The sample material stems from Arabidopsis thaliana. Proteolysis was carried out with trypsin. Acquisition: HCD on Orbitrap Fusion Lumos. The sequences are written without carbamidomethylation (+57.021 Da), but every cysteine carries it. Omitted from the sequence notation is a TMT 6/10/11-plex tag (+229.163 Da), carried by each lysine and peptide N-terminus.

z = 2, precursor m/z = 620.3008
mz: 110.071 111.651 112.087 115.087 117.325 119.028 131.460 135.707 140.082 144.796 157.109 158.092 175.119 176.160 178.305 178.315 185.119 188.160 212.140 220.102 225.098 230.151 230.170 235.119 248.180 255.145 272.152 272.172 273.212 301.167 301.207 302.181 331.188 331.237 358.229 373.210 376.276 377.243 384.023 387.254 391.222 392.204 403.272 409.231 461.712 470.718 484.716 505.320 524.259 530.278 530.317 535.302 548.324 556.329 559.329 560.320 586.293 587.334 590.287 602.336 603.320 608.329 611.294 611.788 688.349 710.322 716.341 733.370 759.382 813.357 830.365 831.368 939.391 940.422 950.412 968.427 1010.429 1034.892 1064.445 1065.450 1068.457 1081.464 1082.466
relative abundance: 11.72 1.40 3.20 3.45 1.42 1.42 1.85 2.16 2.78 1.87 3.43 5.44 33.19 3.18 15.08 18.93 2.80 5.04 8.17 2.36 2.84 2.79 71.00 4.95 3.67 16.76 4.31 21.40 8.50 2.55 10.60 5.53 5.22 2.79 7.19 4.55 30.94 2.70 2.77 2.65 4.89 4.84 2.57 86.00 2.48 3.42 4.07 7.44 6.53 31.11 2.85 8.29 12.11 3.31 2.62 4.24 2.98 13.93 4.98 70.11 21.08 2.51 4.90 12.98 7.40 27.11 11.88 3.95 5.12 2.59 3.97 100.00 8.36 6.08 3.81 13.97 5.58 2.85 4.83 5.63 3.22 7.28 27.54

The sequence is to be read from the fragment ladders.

The precursor has m/z 620.3008 and charge 2+, which gives a neutral mass of 1238.587 Da.

y series, reading in from the C-terminus, initial value water plus a proton (19.018):
y1 175.119: +156.101 = R
y2 272.172: +97.053 = P
y3 409.231: +137.059 = H
y4 524.259: +115.028 = D
y(n) 710.322: +186.063 = possibly W, or A + D, or E + G
y(n) 939.391: +229.069 = possibly D + N
Taking the last y ion from MH+ leaves 300.20 = A with the terminal +229.16

b series from the N-terminal end, starting value H+ (1.007):
b1 301.207: +300.200 = A with the terminal +229.16
b2 358.229: +57.022 = G
b4 530.278: +172.049 = possibly D + G
b(n) 716.341: +186.063 = possibly W, or A + D, or E + G
b(n) 831.368: +115.027 = D
b(n) 968.427: +137.059 = H
MH+ - H2O - last b ion: 253.16 = possibly P + R

What the steps support is AG[172.049 Da][186.063 Da]DHPR; they leave the rest open.

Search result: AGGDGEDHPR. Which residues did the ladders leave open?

172.049: GD, 172.048 by calculation
186.063: GE, 186.064 by calculation
Its calculated mass is 1238.584 Da, and the precursor gives 1238.587.

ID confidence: 0.99
Ion assignments: 110.071 is Imm-H | 112.087 is Imm-R-NH3 | 157.109 is y1-H2O | 158.092 is y1-NH3 | 175.119 is y1 | 230.170 is tag ion | 235.119 is internal HP | 255.145 is y2-NH3 | 272.172 is y2 | 273.212 is a1 | 301.207 is b1 | 358.229 is b2 | 387.254 is a3 | 391.222 is y3-H2O | 392.204 is y3-NH3 | 409.231 is y3 | 484.716 is b8^2 | 524.259 is y4 | 530.278 is b4 | 611.294 is precursor-H2O^2 | 611.788 is precursor-NH3^2 | 688.349 is a6 | 710.322 is y6 | 716.341 is b6 | 813.357 is b7-H2O | 831.368 is b7 | 939.391 is y9 | 950.412 is b8-H2O | 968.427 is b8